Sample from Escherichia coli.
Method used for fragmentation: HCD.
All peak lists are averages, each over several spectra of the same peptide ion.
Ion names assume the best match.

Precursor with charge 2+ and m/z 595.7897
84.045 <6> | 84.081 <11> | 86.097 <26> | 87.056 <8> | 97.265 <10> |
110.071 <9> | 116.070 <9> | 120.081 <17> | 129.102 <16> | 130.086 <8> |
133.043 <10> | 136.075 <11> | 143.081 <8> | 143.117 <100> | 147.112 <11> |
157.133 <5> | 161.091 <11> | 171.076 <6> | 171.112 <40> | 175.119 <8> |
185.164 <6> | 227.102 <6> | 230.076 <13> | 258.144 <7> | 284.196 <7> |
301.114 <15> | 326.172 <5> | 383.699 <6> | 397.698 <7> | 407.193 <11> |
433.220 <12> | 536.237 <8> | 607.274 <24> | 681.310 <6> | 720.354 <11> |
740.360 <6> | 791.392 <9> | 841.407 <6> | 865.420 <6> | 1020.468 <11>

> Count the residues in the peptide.
11 residues in total.

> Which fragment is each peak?
84.045 imm(E-H2O)
84.081 imm(K-NH3)
86.097 imm(L/I)
87.056 imm(N)
129.102 y1-H2O
130.086 y1-NH3
143.117 a2
147.112 y1
171.112 b2
230.076 internal ND
258.144 y2-H2O
301.114 internal NDA
407.193 y3
536.237 y4
607.274 y5
720.354 y6
791.392 y7
1020.468 y9

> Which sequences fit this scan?
AVNDAIAEMQ[+0.9840]K (very high, 99%)

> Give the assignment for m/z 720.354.
The identity of the m/z 720.354 peak is y6: the last 6 residues (IAEMQK), charge 1+.

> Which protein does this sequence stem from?
L-cystine-binding protein TcyJ (tcyJ, P0AEM9), residues 238 to 248.

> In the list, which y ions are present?
y1, y3, y4, y5, y6, y7 and y9.